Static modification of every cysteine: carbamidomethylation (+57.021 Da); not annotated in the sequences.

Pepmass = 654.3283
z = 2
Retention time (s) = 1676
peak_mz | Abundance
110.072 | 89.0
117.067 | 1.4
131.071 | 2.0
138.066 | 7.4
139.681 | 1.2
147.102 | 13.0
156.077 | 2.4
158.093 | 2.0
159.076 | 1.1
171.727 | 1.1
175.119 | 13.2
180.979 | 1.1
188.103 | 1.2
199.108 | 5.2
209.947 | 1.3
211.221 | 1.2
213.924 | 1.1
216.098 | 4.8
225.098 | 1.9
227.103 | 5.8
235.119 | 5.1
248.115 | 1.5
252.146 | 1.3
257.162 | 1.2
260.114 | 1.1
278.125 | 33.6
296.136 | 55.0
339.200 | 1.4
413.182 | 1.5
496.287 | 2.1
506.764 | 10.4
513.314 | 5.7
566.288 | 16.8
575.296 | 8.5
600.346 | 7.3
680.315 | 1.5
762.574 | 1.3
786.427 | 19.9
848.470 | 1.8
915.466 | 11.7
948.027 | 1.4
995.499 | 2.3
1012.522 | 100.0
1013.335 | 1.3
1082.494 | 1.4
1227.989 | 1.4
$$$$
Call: SAHPEWSPAAVR [0.99]
PTMs: none; Chemical formula: C58H86N18O17; Calculated mass: 1306.6418 Da; Explained intensity: 88%; From protein: Os03g0605300 protein (OSJNBa0004G03.20, A3AK96); Residues: 551-562; Protein's organism: Oryza sativa; Neutral mass: 1306.642 Da; Order not shown by the fragments: S1-A2, P8-V11
Marked peaks: {"1012.522": "y9+", "110.072": "imm. H", "296.136": "b3+", "278.125": "b3-H2O+", "786.427": "y7+", "566.288": "y10-H2O++", "175.119": "y1+", "915.466": "y8+", "506.764": "y9++", "575.296": "y10++", "600.346": "y6+", "227.103": "internal PE", "513.314": "y5+", "199.108": "internal PE-CO", "235.119": "internal HP", "995.499": "y9-NH3+", "496.287": "y5-NH3+", "158.093": "y1-NH3+", "413.182": "internal PEW", "339.200": "internal PAAV", "257.162": "y2-NH3+", "159.076": "b2+"}

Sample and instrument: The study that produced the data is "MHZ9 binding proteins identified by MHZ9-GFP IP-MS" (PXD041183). The specimen is from Oryza sativa. Conditions of this sample: material: etiolated seedlings; treatment: ethylene; dose: 10 μL/L; time: 8 h ethylene, 2-day-old seedlings; extract: GFP-Trap immunoprecipitation. Proteins were digested with trypsin. Tandem mass spectra were obtained on Q Exactive.